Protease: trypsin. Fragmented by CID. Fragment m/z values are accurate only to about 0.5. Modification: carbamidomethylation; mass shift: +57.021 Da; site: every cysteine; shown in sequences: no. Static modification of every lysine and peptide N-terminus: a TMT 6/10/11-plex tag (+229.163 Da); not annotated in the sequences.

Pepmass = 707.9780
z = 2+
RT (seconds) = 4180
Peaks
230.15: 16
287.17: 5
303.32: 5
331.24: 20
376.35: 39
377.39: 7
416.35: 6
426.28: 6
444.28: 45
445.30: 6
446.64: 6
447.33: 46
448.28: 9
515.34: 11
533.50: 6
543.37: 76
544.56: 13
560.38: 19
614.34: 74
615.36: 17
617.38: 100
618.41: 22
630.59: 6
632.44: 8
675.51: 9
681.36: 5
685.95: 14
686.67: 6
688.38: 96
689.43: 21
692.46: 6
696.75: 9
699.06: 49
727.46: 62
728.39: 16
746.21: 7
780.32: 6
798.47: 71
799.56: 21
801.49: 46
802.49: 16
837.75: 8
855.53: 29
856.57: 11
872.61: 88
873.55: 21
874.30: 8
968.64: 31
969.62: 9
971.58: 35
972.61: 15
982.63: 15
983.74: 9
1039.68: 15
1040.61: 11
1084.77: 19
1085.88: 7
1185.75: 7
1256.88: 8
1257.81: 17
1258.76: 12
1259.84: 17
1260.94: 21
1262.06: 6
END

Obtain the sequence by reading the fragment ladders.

Given a precursor m/z of 707.9780 and a charge of 2+, the neutral mass equals 1413.941 Da.

y ladder from the C-terminus, baseline water + proton = 19.018:
y1 376.35: +357.33 = K(+229.16)
y2 447.33: +70.98 = A
y3 560.38: +113.05 = L/I
y4 617.38: +57.00 = G
y5 688.38: +71.00 = A
y6 801.49: +113.11 = L/I
y7 872.61: +71.12 = A
y8 971.58: +98.97 = V
y9 1084.77: +113.19 = L/I
MH+ minus the last y ion: 330.18 = T with the terminal +229.16

b series, read from the N-terminus, starting from a proton (1.007):
b1 331.24: +330.23 = T with the terminal +229.16
b2 444.28: +113.04 = L/I
b3 543.37: +99.09 = V
b4 614.34: +70.97 = A
b5 727.46: +113.12 = L/I
b6 798.47: +71.01 = A
b7 855.53: +57.06 = G
b8 968.64: +113.11 = L/I
b9 1039.68: +71.04 = A
Between the last b ion and the whole peptide (MH+ - H2O): 357.26 = K(+229.16)

Match: TLVALAGLAK, calculated mass 1413.932 Da. These steps cannot tell L from I.

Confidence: 0.90
Peak assignments: 376.35 is y1+, 447.33 is y2+, 560.38 is y3+, 617.38 is y4+, 688.38 is y5+, 801.49 is y6+, 872.61 is y7+, 971.58 is y8+, 1084.77 is y9+, 331.24 is b1+, 444.28 is b2+, 543.37 is b3+, 614.34 is b4+, 727.46 is b5+, 798.47 is b6+, 855.53 is b7+, 968.64 is b8+, 1039.68 is b9+, 426.28 is b2-H2O+, 303.32 is a1+, 416.35 is a2+, 515.34 is a3+, 699.06 is precursor-H2O++, 377.39 is y1+ isotope, 445.30 is b2+ isotope, 448.28 is y2+ isotope, 544.56 is b3+ isotope, 615.36 is b4+ isotope, 618.41 is y4+ isotope, 689.43 is y5+ isotope, 728.39 is b5+ isotope, 799.56 is b6+ isotope, 802.49 is y6+ isotope, 856.57 is b7+ isotope, 873.55 is y7+ isotope, 969.62 is b8+ isotope, 972.61 is y8+ isotope, 1040.61 is b9+ isotope, 1085.88 is y9+ isotope